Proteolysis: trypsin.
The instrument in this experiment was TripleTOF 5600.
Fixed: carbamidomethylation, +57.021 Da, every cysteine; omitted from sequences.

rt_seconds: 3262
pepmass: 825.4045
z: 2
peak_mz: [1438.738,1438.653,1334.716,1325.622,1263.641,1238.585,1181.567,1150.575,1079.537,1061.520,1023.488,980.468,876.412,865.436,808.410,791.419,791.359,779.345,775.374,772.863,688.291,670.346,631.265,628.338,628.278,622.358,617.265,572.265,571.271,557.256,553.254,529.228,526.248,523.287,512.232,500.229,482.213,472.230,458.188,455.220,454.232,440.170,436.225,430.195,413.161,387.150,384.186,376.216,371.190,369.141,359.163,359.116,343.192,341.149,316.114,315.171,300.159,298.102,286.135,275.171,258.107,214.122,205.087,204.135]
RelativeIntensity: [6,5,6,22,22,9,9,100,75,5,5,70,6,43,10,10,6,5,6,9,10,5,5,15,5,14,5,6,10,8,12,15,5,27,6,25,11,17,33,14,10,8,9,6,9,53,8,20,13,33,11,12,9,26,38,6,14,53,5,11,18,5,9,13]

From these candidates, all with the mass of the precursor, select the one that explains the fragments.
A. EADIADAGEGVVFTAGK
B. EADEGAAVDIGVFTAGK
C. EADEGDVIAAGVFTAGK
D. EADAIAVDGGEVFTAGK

Candidate D. Match counts for b and y ions: 9 for A, 7 for B, 7 for C and 16 for D.

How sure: high, 99%
Fragment ions:
- 204.14: y2
- 275.17: y3
- 376.22: y4
- 523.29: y5
- 622.36: y6
- 808.41: y8
- 865.44: y9
- 980.47: y10
- 1079.54: y11
- 1150.58: y12
- 1263.64: y13
- 316.11: b3
- 387.15: b4
- 500.23: b5
- 571.27: b6
- 670.35: b7
- 1061.52: y11-H2O
- 298.10: b3-H2O
- 369.14: b4-H2O
- 553.25: b6-H2O
- 258.11: internal ADA
- 371.19: internal ADAI